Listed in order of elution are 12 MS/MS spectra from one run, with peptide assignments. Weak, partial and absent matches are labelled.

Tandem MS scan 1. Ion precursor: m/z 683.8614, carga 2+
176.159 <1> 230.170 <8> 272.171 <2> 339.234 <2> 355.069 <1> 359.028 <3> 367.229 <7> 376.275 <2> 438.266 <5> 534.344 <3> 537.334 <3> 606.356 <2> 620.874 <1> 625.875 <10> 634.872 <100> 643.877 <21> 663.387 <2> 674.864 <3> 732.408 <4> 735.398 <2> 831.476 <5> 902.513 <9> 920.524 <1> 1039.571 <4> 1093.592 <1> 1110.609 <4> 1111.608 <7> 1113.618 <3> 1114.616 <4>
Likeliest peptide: [TMT6plex]-HAVS[Phospho]EGTK[TMT6plex]
Reliability: 99%
Matched intensity: 70%
Fragment annotation: y(1) = 376.28, y(3) = 534.34, y(4) = 663.39, b(1) = 367.23, b(2) = 438.27, b(3) = 537.33, y(5)-H3PO4 = 732.41, y(6)-H3PO4 = 831.48, y(7)-H3PO4 = 902.51, b(4)-H3PO4 = 606.36, b(5)-H3PO4 = 735.40, a(1) = 339.23, p-H3PO4++ = 634.87, tag ion = 230.17

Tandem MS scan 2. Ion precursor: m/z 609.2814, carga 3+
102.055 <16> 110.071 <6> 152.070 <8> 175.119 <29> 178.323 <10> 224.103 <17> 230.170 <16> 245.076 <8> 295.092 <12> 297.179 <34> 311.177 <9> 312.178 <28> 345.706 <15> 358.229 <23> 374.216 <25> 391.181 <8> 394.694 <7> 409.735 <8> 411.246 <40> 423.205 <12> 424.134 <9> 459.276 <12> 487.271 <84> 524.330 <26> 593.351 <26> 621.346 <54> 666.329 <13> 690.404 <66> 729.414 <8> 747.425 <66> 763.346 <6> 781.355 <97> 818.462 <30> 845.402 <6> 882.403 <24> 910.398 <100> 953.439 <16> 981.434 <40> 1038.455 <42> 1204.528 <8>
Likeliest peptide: [TMT6plex]-QEYDESGPS[Phospho]IVHR
Reliability: 99%
Matched intensity: 61%
Fragment annotation: y(1) = 175.12, y(2) = 312.18, y(3) = 411.25, y(4) = 524.33, y(6)++ = 394.69, y(7) = 845.40, y(7)++ = 423.21, b(1) = 358.23, b(2) = 487.27, b(6) = 981.43, b(7) = 1038.46, y(5)-H3PO4 = 593.35, y(5)-H3PO4++ = 297.18, y(6)-H3PO4 = 690.40, y(6)-H3PO4++ = 345.71, y(7)-H3PO4 = 747.43, y(7)-H3PO4++ = 374.22, b(9)-H3PO4 = 1204.53, a(2) = 459.28, a(6) = 953.44, DE internal = 245.08, immonium E = 102.06, immonium H = 110.07, tag ion = 230.17

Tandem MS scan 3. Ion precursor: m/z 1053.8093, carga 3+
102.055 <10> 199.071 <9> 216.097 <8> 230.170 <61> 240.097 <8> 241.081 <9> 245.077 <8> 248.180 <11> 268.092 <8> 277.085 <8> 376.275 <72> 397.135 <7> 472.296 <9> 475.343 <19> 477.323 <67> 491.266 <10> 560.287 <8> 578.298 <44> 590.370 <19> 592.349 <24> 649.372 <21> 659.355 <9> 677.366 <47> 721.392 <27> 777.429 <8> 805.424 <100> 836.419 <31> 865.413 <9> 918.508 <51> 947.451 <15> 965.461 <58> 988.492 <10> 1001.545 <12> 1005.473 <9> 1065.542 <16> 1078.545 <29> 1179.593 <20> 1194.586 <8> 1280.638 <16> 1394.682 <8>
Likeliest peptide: [TMT6plex]-SSSSVQLM[Oxidation]ES[Phospho]SESTNTTIEDEDTK[TMT6plex]
Reliability: 35%
Close rivals: [TMT6plex]-SSSSVQLM[Oxidation]ESS[Phospho]ESTNTTIEDEDTK[TMT6plex] 35%; [TMT6plex]-SSSSVQLM[Oxidation]ESSES[Phospho]TNTTIEDEDTK[TMT6plex] 20%; [TMT6plex]-SSSSVQLM[Oxidation]ESSEST[Phospho]NTTIEDEDTK[TMT6plex] 5%
Localization is not certain.
Fragment annotation (best match): y(1) = 376.28, y(2) = 477.32, y(3) = 592.35, y(4) = 721.39, y(5) = 836.42, y(6) = 965.46, y(7) = 1078.55, y(8) = 1179.59, y(9) = 1280.64, y(10) = 1394.68, b(3) = 491.27, b(4) = 578.30, b(5) = 677.37, b(6) = 805.42, b(7) = 918.51, b(8) = 1065.54, b(9) = 1194.59, y(6)-H2O = 947.45, b(4)-H2O = 560.29, b(5)-H2O = 659.36, b(8)-CH4SO = 1001.55, a(5) = 649.37, a(6) = 777.43, TN internal = 216.10, ED internal = 245.08, M[Oxidation]E internal = 277.09, immonium E = 102.06, tag ion = 230.17

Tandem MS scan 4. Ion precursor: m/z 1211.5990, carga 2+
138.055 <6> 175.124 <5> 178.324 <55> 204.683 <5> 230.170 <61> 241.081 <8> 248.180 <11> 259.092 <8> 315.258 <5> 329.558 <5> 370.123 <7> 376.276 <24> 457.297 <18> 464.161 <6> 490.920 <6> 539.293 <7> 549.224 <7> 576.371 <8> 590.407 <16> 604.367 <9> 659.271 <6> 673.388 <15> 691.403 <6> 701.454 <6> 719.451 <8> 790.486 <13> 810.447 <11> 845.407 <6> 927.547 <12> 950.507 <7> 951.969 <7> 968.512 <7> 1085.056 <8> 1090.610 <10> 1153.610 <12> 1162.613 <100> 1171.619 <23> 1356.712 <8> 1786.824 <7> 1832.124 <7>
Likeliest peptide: [TMT6plex]-LNFSHGT[Phospho]HEYHAETIK[TMT6plex]
Reliability: 65%
Close rivals: [TMT6plex]-LNFS[Phospho]HGTHEYHAETIK[TMT6plex] 30%
Localization is not certain.
Fragment annotation (best match): y(1) = 376.28, y(3) = 590.41, y(4) = 719.45, y(5) = 790.49, y(6) = 927.55, y(7) = 1090.61, y(9) = 1356.71, b(2) = 457.30, b(3) = 604.37, b(4) = 691.40, b(4)-H2O = 673.39, b(5)-H2O = 810.45, b(7)-H3PO4 = 968.51, a(1) = 315.26, a(3) = 576.37, p-H3PO4++ = 1162.61, tag ion = 230.17

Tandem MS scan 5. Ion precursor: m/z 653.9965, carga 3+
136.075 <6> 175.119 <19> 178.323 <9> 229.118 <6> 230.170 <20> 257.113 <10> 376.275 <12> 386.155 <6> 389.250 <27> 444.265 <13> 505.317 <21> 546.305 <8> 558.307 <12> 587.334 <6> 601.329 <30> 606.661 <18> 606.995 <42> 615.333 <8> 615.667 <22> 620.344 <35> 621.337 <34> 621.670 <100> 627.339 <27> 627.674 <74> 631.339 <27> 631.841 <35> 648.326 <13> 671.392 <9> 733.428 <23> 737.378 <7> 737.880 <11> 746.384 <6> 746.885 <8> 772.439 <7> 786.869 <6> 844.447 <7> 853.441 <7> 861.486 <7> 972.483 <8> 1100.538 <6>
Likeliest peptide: [TMT6plex]-VDNLTYRTS[Phospho]PDTLR
Reliability: 90%
Close rivals: [TMT6plex]-VDNLTYRT[Phospho]SPDTLR 5%
Localization is not certain.
Matched intensity: 38%
Fragment annotation (best match): y(1) = 175.12, y(3) = 389.25, y(5) = 601.33, b(2) = 444.27, b(3) = 558.31, b(4) = 671.39, b(5) = 772.44, b(7)++ = 546.31, b(9)-H3PO4++ = 631.34, b(11)-H3PO4++ = 737.38, b(13)-H3PO4++ = 844.45, p-H3PO4+++ = 621.34, p-NH3+++ = 648.33, immonium Y = 136.08, tag ion = 230.17, b(9)-H3PO4++ M+1 = 631.84, b(11)-H3PO4++ M+1 = 737.88

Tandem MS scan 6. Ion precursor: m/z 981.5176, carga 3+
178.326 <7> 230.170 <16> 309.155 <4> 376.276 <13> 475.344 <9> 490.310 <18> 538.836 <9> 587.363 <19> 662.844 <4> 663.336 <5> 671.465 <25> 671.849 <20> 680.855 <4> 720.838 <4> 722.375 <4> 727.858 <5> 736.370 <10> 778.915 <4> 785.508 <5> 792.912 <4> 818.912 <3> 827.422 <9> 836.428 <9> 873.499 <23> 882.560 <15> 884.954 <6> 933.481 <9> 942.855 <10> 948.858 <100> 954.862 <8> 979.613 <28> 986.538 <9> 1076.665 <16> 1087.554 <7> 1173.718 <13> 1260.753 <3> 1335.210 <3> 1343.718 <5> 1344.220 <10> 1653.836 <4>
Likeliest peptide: [TMT6plex]-TGIRTDS[Phospho]REDEISPPPPNPVVK[TMT6plex]
Reliability: 98%
Matched intensity: 82%
Fragment annotation: y(1) = 376.28, y(2) = 475.34, y(4) = 671.47, y(5) = 785.51, y(6) = 882.56, y(7) = 979.61, y(7)++ = 490.31, y(8) = 1076.67, y(8)++ = 538.84, y(9) = 1173.72, y(9)++ = 587.36, y(10) = 1260.75, b(6) = 873.50, b(10)++ = 720.84, y(16)-H3PO4++ = 986.54, b(10)-H3PO4++ = 671.85, b(11)-H3PO4++ = 736.37, b(12)-H3PO4++ = 792.91, b(13)-H3PO4++ = 836.43, b(14)-H3PO4++ = 884.95, b(15)-H3PO4++ = 933.48, b(18)-H3PO4++ = 1087.55, p-H3PO4+++ = 948.86, PPN internal = 309.16, tag ion = 230.17

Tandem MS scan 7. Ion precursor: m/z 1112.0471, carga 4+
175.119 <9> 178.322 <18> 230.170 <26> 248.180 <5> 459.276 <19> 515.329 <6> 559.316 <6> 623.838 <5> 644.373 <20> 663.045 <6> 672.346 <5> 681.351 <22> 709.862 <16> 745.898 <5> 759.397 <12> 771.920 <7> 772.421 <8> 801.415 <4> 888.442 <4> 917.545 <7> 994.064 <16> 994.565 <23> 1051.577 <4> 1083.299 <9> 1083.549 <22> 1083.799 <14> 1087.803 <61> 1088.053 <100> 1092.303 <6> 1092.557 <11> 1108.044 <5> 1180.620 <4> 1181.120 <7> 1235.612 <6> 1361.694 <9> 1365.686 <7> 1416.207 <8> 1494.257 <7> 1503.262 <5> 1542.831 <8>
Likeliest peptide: [TMT6plex]-QK[TMT6plex]SDAEEDGVTGS[Phospho]QDEEDSK[TMT6plex]PK[TMT6plex]AEEDEILNR
Reliability: 60%
Close rivals: [TMT6plex]-QK[TMT6plex]SDAEEDGVT[Phospho]GSQDEEDSK[TMT6plex]PK[TMT6plex]AEEDEILNR 30%
Localization is not certain.
Fragment annotation (best match): y(1) = 175.12, y(4) = 515.33, y(5) = 644.37, y(6) = 759.40, y(7) = 888.44, y(11) = 1542.83, y(11)++ = 771.92, y(13)++ = 994.06, y(13)+++ = 663.05, y(14)++ = 1051.58, y(16)++ = 1180.62, b(4) = 917.55, b(4)++ = 459.28, b(6)++ = 559.32, b(7)++ = 623.84, b(8) = 1361.69, b(8)++ = 681.35, b(9)++ = 709.86, b(8)-H2O++ = 672.35, tag ion = 230.17, y(11)++ M+1 = 772.42, y(13)++ M+1 = 994.57, y(16)++ M+1 = 1181.12

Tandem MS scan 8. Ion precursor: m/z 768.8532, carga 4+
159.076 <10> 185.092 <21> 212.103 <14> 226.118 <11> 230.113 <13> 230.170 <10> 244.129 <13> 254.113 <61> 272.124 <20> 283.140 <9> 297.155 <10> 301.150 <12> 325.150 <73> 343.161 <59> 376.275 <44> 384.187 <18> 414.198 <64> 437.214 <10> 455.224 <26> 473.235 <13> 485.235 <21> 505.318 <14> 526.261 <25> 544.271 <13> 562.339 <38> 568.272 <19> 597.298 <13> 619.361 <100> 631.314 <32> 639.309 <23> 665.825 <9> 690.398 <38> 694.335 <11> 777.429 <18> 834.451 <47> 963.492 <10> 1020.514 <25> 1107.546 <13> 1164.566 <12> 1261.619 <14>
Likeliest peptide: [Acetyl]-AASAAATAAASAATAASAASGS[Phospho]PGSGEGSAGGEK[TMT6plex]
Reliability: 85%
Close rivals: [Acetyl]-AASAAAT[Phospho]AAASAATAASAASGSPGSGEGSAGGEK[TMT6plex] 5%
Localization is not certain.
Matched intensity: 85%
Fragment annotation (best match): y(1) = 376.28, y(2) = 505.32, y(3) = 562.34, y(4) = 619.36, y(5) = 690.40, y(6) = 777.43, y(7) = 834.45, y(8) = 963.49, y(9) = 1020.51, y(10) = 1107.55, y(11) = 1164.57, y(12) = 1261.62, y(12)++ = 631.31, b(2) = 185.09, b(3) = 272.12, b(4) = 343.16, b(5) = 414.20, b(6) = 485.24, y(13)-H3PO4++ = 665.83, y(14)-H3PO4++ = 694.34, b(3)-H2O = 254.11, b(4)-H2O = 325.15, b(7)-H2O = 568.27, b(8)-H2O = 639.31, a(3) = 244.13, AS internal = 159.08, ASA-H2O internal = 212.10, ASA internal = 230.11, ASAA internal = 301.15, tag ion = 230.17

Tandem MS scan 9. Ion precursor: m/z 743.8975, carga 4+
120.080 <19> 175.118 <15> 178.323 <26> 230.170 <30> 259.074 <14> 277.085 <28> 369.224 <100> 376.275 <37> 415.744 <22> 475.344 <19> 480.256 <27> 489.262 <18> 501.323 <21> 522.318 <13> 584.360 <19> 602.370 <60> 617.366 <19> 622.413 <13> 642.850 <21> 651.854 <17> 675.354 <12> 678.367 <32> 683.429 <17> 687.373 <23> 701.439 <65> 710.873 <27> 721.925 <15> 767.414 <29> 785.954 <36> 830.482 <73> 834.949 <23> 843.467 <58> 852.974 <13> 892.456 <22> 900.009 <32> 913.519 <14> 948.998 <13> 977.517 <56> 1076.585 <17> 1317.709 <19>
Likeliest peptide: [TMT6plex]-SIATVEM[Oxidation]VIDGATGQLPHK[TMT6plex]T[Phospho]PPR
Reliability: 98%
Matched intensity: 65%
Fragment annotation: y(1) = 175.12, y(3) = 369.22, y(13)++ = 834.95, y(14)++ = 892.46, y(15)++ = 949.00, b(3) = 501.32, b(4) = 602.37, b(5) = 701.44, b(6) = 830.48, b(7) = 977.52, b(8) = 1076.59, y(7)-H3PO4++ = 522.32, y(11)-H3PO4++ = 721.93, y(13)-H3PO4++ = 785.95, y(14)-H3PO4++ = 843.47, y(15)-H3PO4++ = 900.01, b(4)-H2O = 584.36, b(5)-H2O = 683.43, b(7)-CH4SO = 913.52, EM[Oxidation]-H2O internal = 259.07, EM[Oxidation] internal = 277.09, tag ion = 230.17

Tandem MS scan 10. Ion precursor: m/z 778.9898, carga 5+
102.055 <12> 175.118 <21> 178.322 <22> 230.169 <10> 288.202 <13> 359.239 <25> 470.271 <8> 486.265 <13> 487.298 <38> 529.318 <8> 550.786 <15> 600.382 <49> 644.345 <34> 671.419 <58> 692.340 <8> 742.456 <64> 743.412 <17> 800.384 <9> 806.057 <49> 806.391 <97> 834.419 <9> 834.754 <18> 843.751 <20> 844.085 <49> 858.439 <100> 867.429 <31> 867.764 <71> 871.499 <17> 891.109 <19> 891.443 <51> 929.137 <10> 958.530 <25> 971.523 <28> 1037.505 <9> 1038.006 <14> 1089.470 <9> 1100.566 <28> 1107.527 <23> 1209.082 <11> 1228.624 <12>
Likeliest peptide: [TMT6plex]-LADDVDLEQVANETHGHVGADLAALC[Methylthio]SEAALQAIR
Reliability: 99%
Matched intensity: 89%
Fragment annotation: y(1) = 175.12, y(2) = 288.20, y(3) = 359.24, y(4) = 487.30, y(5) = 600.38, y(6) = 671.42, y(7) = 742.46, y(8) = 871.50, y(9) = 958.53, y(10) = 1107.53, b(3) = 529.32, b(4) = 644.35, b(5) = 743.41, b(6) = 858.44, b(7) = 971.52, b(8) = 1100.57, b(9) = 1228.62, b(17)++ = 1037.51, b(21)+++ = 806.06, b(22)+++ = 843.75, b(23)+++ = 867.43, b(24)+++ = 891.11, y(4)-NH3 = 470.27, immonium E = 102.06, tag ion = 230.17, b(21)+++ M+1 = 806.39, b(22)+++ M+1 = 844.09, b(23)+++ M+1 = 867.76, b(24)+++ M+1 = 891.44, b(17)++ M+1 = 1038.01

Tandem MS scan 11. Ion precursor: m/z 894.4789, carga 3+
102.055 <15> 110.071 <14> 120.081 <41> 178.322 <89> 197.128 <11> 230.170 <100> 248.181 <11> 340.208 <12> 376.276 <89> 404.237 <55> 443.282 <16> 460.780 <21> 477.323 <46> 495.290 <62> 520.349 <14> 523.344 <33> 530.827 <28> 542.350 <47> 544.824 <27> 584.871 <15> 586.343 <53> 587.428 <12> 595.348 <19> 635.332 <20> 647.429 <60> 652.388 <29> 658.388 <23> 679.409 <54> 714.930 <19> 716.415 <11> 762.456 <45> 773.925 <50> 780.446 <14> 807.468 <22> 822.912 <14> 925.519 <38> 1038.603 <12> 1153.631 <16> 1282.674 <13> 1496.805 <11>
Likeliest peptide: [TMT6plex]-NVVHQLS[Phospho]VTLEDLYNGITK[TMT6plex]
Reliability: 99%
Matched intensity: 59%
Fragment annotation: y(1) = 376.28, y(2) = 477.32, y(4) = 647.43, b(2) = 443.28, b(3) = 542.35, b(4) = 679.41, b(4)++ = 340.21, b(5) = 807.47, b(5)++ = 404.24, b(6)++ = 460.78, b(12)++ = 822.91, b(7)-H3PO4++ = 495.29, b(8)-H3PO4++ = 544.82, b(9)-H3PO4++ = 595.35, b(9)-H2O++ = 635.33, b(11)-H3PO4++ = 716.42, b(12)-H3PO4++ = 773.93, immonium E = 102.06, immonium H = 110.07, tag ion = 230.17

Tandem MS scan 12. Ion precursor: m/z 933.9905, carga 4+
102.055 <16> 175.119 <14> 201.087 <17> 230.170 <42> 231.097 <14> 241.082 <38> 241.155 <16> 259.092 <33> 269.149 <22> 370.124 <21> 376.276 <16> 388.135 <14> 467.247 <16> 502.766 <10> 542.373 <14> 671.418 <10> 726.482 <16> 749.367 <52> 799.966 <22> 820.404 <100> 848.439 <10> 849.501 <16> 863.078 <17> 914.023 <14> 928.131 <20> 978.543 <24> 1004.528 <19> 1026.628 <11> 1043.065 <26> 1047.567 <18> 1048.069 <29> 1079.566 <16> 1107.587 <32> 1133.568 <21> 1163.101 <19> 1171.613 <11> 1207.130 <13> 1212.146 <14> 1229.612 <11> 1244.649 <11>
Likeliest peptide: [TMT6plex]-AAFDDAIAELDTLSEESYK[TMT6plex]DSTLIM[Oxidation]QLLR
Reliability: 60%
Close rivals: other 40%
Fragment annotation: y(1) = 175.12, y(16)++ = 1079.57, b(5) = 749.37, b(6) = 820.40, b(8) = 1004.53, b(9) = 1133.57, y(9)-CH4SO = 1026.63, y(16)-CH4SO++ = 1047.57, immonium E = 102.06, tag ion = 230.17, y(16)-CH4SO++ M+1 = 1048.07

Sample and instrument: The sample was sourced from Mus musculus. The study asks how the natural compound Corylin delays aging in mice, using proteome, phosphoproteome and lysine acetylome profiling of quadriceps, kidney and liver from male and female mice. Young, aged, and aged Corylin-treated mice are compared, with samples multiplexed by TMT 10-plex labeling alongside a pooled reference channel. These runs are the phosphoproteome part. Experimental condition: strain: C57BL/6J; material: quadriceps muscle; extract: TiO2 phosphopeptide enrichment (acetyl-lysine flow-through); sex: female; mixed groups: young, aged, aged + Corylin, pooled reference. Digestion enzyme: trypsin. Data were collected on Orbitrap Fusion Lumos.